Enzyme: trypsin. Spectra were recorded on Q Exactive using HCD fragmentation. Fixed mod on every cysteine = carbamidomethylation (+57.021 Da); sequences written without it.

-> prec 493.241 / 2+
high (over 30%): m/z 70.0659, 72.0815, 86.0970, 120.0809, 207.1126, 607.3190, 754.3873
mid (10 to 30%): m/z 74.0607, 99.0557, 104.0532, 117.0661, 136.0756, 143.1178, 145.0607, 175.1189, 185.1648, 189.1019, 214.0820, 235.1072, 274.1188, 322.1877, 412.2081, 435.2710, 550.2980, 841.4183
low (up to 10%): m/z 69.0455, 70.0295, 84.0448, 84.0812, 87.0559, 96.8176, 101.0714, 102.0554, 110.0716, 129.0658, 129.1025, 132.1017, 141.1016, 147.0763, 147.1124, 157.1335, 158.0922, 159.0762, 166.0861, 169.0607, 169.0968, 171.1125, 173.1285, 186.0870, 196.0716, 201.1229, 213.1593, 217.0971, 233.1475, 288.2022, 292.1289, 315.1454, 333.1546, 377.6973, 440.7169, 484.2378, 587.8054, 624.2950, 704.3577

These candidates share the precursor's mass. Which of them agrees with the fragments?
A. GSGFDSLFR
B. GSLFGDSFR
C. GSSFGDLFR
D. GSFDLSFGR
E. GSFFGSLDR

Option C. Matched b and y ion counts: 5 for A, 4 for B, 9 for C, 4 for D and 4 for E.

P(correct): 99%
Fragment matches:
- imm L/I, 86.0970
- a2, 117.0661
- imm F, 120.0809
- b2, 145.0607
- y1-NH3, 158.0922
- y1, 175.1189
- int. SF-CO, 207.1126
- b3-H2O, 214.0820
- int. SF-H2O, 217.0971
- int. SF, 235.1072
- int. SFG-H2O, 274.1188
- int. SFG, 292.1289
- y2, 322.1877
- y6^2, 377.6973
- y7-H2O^2, 412.2081
- y3, 435.2710
- prec-H2O^2, 484.2378
- y4, 550.2980
- y5, 607.3190
- y6, 754.3873
- y7, 841.4183